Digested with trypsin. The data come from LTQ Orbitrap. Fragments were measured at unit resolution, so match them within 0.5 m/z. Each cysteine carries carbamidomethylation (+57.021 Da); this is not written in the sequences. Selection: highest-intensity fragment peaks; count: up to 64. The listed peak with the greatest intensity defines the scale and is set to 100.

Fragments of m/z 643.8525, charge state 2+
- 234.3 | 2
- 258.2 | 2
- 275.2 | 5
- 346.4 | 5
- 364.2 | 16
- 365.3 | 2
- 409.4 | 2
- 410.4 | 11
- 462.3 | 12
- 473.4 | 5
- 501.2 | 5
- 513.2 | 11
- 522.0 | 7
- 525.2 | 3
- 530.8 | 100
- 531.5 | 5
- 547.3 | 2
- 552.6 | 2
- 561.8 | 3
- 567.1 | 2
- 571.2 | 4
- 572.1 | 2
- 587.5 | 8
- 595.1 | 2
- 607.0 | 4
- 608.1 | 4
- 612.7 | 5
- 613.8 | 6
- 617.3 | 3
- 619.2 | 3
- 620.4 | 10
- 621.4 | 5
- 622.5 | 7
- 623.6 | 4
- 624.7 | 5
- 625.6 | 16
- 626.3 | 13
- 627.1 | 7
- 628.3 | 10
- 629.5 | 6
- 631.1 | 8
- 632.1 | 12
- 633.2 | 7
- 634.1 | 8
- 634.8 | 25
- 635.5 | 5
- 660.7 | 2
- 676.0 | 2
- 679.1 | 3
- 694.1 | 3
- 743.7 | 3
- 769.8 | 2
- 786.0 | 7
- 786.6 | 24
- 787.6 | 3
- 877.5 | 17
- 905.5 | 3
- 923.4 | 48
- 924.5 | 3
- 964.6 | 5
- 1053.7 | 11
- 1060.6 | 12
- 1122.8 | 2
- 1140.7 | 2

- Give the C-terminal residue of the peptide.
  Lysine (K)

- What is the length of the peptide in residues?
  The peptide is 11 residues long.

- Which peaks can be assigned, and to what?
  - 410.4: y4
- 525.2: y5
- 786.6: y7
- 923.4: y8
- 462.3: y8++
- 1060.6: y9
- 530.8: y9++
- 587.5: y10++
- 364.2: b3
- 877.5: b7
- 905.5: y8-H2O
- 473.4: a4
- 620.4: a5
- 634.8: prec-H2O++
- 365.3: b3 isotope
- 787.6: y7 isotope
- 924.5: y8 isotope

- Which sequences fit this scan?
  IIHHFNDGLSK[+6.0201]
Chance of being right: 99%